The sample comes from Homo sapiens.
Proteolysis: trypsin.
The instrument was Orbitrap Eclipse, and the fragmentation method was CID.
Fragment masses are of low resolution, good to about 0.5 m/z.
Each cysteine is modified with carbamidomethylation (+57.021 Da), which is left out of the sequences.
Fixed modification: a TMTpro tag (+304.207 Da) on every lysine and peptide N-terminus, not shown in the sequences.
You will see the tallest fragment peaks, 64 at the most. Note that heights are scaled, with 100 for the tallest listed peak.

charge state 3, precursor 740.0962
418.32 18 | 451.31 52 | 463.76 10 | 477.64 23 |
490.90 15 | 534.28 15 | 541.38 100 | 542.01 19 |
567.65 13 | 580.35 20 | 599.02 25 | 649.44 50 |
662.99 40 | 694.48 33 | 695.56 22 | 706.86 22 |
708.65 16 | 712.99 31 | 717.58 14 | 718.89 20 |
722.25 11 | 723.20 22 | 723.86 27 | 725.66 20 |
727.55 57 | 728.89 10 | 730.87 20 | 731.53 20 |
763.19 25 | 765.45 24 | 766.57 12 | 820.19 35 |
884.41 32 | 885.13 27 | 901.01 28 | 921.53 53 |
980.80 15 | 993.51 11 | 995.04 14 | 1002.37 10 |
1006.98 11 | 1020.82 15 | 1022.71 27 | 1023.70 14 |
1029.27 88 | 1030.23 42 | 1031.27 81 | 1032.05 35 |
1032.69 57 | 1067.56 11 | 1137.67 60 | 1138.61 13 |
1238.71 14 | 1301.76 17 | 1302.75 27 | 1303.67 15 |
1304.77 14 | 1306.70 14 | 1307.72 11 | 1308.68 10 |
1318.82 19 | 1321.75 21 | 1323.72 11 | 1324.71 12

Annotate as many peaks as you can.
541.38 y4^2; 1137.67 b8; 921.53 b6; 451.31 y1; 649.44 y6^2; 884.41 b11^2; 901.01 y11^2; 1022.71 b7; 599.02 y5^2; 706.86 y7^2; 418.32 b1; 490.90 y3^2; 980.80 y3; 1023.70 b7 M+1; 1238.71 b9; 1138.61 b8 M+1

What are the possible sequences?
LSTEADTDTPKK (confidence 99%)

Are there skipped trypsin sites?
1 in total, after K11.

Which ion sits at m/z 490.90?
Ion y3^2 is the peak at m/z 490.90: the last 3 residues (PKK), charge 2+.